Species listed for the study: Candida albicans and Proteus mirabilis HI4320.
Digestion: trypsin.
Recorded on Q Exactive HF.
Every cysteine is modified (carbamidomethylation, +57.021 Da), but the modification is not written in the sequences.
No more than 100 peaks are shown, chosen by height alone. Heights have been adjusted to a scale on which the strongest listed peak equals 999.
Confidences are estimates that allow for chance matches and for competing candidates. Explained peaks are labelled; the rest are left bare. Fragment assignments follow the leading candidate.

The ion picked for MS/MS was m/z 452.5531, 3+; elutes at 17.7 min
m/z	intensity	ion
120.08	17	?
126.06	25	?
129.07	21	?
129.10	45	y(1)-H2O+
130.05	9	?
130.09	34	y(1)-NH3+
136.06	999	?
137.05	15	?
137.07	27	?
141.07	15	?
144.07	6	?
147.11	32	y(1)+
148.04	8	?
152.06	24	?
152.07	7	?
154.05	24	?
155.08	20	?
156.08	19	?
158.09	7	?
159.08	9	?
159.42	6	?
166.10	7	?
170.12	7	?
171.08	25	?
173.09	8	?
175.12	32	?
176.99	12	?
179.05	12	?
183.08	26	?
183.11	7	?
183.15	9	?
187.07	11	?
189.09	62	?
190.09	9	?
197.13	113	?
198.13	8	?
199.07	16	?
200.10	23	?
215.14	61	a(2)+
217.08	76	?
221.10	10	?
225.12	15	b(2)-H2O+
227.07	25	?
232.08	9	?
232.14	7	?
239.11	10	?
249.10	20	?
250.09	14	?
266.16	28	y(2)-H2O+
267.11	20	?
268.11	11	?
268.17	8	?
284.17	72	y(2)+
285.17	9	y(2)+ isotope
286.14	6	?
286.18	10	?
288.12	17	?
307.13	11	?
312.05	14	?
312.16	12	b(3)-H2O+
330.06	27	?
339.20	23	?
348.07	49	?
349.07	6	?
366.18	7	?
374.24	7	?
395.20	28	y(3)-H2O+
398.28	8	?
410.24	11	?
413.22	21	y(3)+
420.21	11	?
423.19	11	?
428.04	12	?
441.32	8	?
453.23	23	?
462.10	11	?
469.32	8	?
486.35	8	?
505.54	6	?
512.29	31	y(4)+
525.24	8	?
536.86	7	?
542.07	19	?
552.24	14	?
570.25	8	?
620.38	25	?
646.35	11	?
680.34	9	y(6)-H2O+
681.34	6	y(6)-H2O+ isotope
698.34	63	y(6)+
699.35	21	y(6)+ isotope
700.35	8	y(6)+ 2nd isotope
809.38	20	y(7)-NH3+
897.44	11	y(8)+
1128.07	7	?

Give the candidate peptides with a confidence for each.
#1 ELSEAQGEVEHK, 99%

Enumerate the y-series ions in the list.
y1, y2, y3, y4, y6 and y8.